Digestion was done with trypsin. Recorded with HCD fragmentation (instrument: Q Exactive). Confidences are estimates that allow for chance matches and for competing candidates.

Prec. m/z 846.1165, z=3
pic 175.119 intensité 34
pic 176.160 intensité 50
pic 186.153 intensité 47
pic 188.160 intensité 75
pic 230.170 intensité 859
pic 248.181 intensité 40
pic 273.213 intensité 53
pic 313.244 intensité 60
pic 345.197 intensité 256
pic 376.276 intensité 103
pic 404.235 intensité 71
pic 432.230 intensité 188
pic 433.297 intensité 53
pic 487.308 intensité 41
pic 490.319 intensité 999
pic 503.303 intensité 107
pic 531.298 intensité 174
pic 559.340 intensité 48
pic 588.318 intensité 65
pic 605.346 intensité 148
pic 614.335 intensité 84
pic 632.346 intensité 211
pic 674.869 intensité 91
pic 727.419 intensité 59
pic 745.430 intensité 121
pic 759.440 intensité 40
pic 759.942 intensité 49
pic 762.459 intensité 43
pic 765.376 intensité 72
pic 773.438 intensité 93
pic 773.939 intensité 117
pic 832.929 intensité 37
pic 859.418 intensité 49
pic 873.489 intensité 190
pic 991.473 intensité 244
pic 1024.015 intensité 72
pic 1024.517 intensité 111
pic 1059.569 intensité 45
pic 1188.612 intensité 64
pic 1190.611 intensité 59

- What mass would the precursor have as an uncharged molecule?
  It comes to 2535.328 Da, via (m/z − 1.00728) × 3.

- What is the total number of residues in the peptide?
  Peptide length = 16 residues.

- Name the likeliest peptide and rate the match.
  (tmt)-DSVTLQWEK(tmt)PEC(cam)DGGK(tmt)
Est. probability: 99%

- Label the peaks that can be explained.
  490.319 [y3], 230.170 [tag ion], 345.197 [b1], 991.473 [y7], 632.346 [b4], 873.489 [b6], 432.230 [b2], 531.298 [b3], 605.346 [y4], 745.430 [b5], 773.939 [b9^2+i], 1024.517 [b13^2+i], 503.303 [a3], 376.276 [y1], 773.438 [b9^2], 674.869 [y8^2], 614.335 [b4-H2O], 1024.015 [b13^2], 765.376 [y5], 404.235 [a2], 588.318 [y4-NH3], 1188.612 [b8], 727.419 [b5-H2O], 433.297 [y2], 1059.569 [b7], 487.308 [int. EK(tmt)]

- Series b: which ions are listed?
  b1, b2, b3, b4, b5, b6, b7, b8, b9 and b13.

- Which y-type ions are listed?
  y1, y2, y3, y4, y5, y7 and y8.